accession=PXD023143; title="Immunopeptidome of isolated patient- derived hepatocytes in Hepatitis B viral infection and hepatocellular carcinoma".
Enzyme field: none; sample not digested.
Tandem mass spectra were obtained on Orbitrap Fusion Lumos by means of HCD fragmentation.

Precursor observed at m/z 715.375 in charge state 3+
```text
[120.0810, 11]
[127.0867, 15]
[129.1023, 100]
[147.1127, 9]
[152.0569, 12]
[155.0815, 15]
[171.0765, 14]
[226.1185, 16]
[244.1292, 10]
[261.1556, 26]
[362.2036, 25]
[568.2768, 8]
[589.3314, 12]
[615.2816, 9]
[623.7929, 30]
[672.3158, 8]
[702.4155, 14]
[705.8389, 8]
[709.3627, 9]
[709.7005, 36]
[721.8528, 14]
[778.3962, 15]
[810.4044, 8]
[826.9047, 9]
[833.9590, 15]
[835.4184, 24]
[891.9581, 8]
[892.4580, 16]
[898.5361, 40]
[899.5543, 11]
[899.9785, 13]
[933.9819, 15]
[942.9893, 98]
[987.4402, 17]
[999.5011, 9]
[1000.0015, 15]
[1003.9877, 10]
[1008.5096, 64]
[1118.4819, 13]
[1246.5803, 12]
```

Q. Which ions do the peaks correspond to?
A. y1 +K = 147.1127, y2 +N = 261.1556, y3 +T = 362.2036, y5 +NI = 589.3314, y6 +L = 702.4155, y8 +PV = 898.5361, y15^2 = 833.9590, y17^2 +SM = 942.9893, y18^2 +M = 1008.5096, b11 = 1246.5803, b11^2 = 623.7929, b12^2 +P = 672.3158, b13^2 +V = 721.8528, b14^2 +L = 778.3962, b15^2 +N = 835.4184, b16^2 +I = 891.9581, b18^2 +TN = 999.5011, y1-H2O = 129.1023, y2-NH3 = 244.1292, y18-NH3^2 = 1000.0015, b11-NH3^2 = 615.2816, b15-NH3^2 = 826.9047, parent-NH3^3 = 709.7005, internal QP = 226.1185, b16^2 iso1 = 892.4580

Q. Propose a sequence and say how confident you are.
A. KMSMANRGQNQPVLNITNK (confidence 99%)

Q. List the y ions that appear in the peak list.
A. y1, y2, y3, y5, y6, y8, y15, y17 and y18.

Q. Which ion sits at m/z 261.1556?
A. The ion at m/z 261.1556 is y2, corresponding to the last 2 residues (NK), charge 1+.

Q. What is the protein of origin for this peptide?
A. Carbamoyl-phosphate synthase [ammonia], mitochondrial (CPS1, P31327), residues 310 to 328.